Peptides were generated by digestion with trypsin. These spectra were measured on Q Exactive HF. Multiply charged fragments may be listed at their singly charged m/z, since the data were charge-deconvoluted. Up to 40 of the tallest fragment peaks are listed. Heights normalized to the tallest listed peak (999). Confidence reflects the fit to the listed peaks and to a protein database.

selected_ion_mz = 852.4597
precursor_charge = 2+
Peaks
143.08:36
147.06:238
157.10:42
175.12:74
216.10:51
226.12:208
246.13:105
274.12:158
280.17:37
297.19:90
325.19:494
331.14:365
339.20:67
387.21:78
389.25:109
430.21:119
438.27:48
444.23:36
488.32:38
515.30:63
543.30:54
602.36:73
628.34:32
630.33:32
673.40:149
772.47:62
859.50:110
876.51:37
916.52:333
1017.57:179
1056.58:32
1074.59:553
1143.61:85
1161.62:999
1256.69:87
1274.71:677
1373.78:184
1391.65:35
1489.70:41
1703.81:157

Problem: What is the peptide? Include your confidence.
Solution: GVC[Propionamide]VLSGTGSVANVTLR
Posterior probability: 90%

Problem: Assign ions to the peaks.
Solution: 1161.62 = y12 | 1274.71 = y13 | 1074.59 = y11 | 331.14 = b3 | 916.52 = y9 | 1373.78 = y14 | 1017.57 = y10 | 274.12 = int VC[Propionamide] | 673.40 = y6 | 430.21 = b4 | 859.50 = y8 | 389.25 = y3 | 246.13 = int VC[Propionamide]-CO | 1256.69 = y13-H2O | 1143.61 = y12-H2O | 387.21 = int C[Propionamide]VL | 175.12 = y1 | 602.36 = y5 | 515.30 = a5 | 772.47 = y7 | 543.30 = b5 | 216.10 = int GTG | 157.10 = b2 | 488.32 = y4 | 630.33 = b6 | 1056.58 = y11-H2O

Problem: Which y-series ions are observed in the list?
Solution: y1, y3, y4, y5, y6, y7, y8, y9, y10, y11, y12, y13 and y14.

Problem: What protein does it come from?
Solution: AT-hook motif nuclear-localized protein 20 (AHL20, Q8GWQ2), residues 121 to 137.